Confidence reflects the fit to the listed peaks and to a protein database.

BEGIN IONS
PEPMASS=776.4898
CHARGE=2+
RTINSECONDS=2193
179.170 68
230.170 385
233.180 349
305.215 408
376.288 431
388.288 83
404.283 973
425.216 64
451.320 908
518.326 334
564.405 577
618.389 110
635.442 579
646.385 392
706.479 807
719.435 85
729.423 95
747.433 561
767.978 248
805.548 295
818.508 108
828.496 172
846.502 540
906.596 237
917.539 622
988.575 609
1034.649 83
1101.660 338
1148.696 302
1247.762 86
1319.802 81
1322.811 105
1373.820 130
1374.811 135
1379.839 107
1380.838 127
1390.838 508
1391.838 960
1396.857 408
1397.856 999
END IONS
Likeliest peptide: (tmtpro)-VNQTVAALK(tmtpro)
Match confidence: 99%
Mods: a TMTpro tag on the N-terminus and a TMTpro tag on K9
Chemical formula: C57[13C]14H124N14[15N]4O19
Monoisotopic mass: 1550.9641 Da
Precursor mass error: +0.6 ppm
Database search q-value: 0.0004
Source protein: Ribonuclease H2 subunit B (RNASEH2B, Q5TBB1)
Protein's organism: Homo sapiens
Neutral mass: 1550.965 Da
Residues whose order the peaks leave open: none
Fragment annotation:
y1: 451.320
y2: 564.405
y3: 635.442
y4: 706.479
y5: 805.548
y6: 906.596
y7: 1034.649
y8: 1148.696
b1: 404.283
b2: 518.326
b3: 646.385
b4: 747.433
b5: 846.502
b6: 917.539
b7: 988.575
b8: 1101.660
b4-H2O: 729.423
b5-H2O: 828.496
a1: 376.288
a3: 618.389
a4: 719.435
a5: 818.508
parent-NH3 2+: 767.978
intact tag: 305.215

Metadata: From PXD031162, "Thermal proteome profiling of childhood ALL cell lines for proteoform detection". This one is from Homo sapiens. Conditions of this sample: material: cells; health: childhood B cell precursor acute lymphoblastic leukemia; extract: soluble protein after heat treatment; fraction: 56. The protease used was trypsin. Which instrument and fragmentation? Q Exactive HF and HCD.